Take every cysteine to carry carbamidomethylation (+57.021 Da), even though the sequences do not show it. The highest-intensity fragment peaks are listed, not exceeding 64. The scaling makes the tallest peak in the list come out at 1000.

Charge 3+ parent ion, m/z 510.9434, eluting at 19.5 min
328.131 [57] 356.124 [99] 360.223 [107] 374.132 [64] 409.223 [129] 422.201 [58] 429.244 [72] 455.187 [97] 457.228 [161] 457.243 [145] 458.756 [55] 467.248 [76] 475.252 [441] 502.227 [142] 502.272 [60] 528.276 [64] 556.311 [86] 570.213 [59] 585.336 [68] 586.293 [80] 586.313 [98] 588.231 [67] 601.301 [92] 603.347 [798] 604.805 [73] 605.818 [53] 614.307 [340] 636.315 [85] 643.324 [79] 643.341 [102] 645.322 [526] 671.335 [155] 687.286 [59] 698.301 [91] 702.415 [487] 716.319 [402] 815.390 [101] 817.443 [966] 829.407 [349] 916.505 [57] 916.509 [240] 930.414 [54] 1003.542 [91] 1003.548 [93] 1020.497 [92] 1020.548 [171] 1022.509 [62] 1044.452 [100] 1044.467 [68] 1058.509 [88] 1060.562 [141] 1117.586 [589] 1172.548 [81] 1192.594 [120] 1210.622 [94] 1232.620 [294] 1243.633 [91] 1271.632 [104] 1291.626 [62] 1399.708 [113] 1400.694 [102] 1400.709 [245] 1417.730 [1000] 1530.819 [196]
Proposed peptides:
- LKGN[+0.9840]GGSVDVKDNVK - good, 95%
Theoretical neutral mass: 1529.8049 Da
Precursor mass error: +2.2 ppm
Protein match: PorT family protein (D1632_11095, A0A3M7LBI4)
Position in protein: 128-142
Species: Chryseobacterium nematophagum
Measured neutral mass: 1529.808 Da
Fragment annotation:
328.131 [57] [none] 356.124 [99] [none] 360.223 [107] [y_3] 374.132 [64] [none] 409.223 [129] [y_7++] 422.201 [58] [none] 429.244 [72] [none] 455.187 [97] [none] 457.228 [161] [none] 457.243 [145] [y_4-H2O] 458.756 [55] [y_8++] 467.248 [76] [none] 475.252 [441] [y_4] 502.227 [142] [none] 502.272 [60] [y_9++] 528.276 [64] [b_6] 556.311 [86] [none] 570.213 [59] [none] 585.336 [68] [y_5-H2O] 586.293 [80] [none] 586.313 [98] [y_5-NH3] 588.231 [67] [none] 601.301 [92] [none] 603.347 [798] [y_5] 604.805 [73] [none] 605.818 [53] [none] 614.307 [340] [none] 636.315 [85] [y_13-H2O++] 643.324 [79] [b_13++] 643.341 [102] [none] 645.322 [526] [y_13++] 671.335 [155] [none] 687.286 [59] [none] 698.301 [91] [none] 702.415 [487] [y_6] 716.319 [402] [none] 815.390 [101] [none] 817.443 [966] [y_7] 829.407 [349] [b_9] 916.505 [57] [none] 916.509 [240] [y_8] 930.414 [54] [none] 1003.542 [91] [y_9] 1003.548 [93] [none] 1020.497 [92] [none] 1020.548 [171] [none] 1022.509 [62] [none] 1044.452 [100] [none] 1044.467 [68] [none] 1058.509 [88] [none] 1060.562 [141] [y_10] 1117.586 [589] [y_11] 1172.548 [81] [none] 1192.594 [120] [none] 1210.622 [94] [none] 1232.620 [294] [y_12] 1243.633 [91] [none] 1271.632 [104] [y_13-H2O] 1291.626 [62] [none] 1399.708 [113] [y_14-H2O] 1400.694 [102] [none] 1400.709 [245] [y_14-NH3] 1417.730 [1000] [y_14] 1530.819 [196] [prec]

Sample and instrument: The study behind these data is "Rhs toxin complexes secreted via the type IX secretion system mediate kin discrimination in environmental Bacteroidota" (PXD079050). This one is from Chryseobacterium nematophagum. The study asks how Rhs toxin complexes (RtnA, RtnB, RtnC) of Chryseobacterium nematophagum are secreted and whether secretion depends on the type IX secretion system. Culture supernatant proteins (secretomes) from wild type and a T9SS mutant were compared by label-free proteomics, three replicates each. Experimental condition: material: culture supernatant (secreted proteins); time: overnight culture; extract: TCA precipitation. Proteins were subjected to digestion with trypsin. The instrument was timsTOF HT.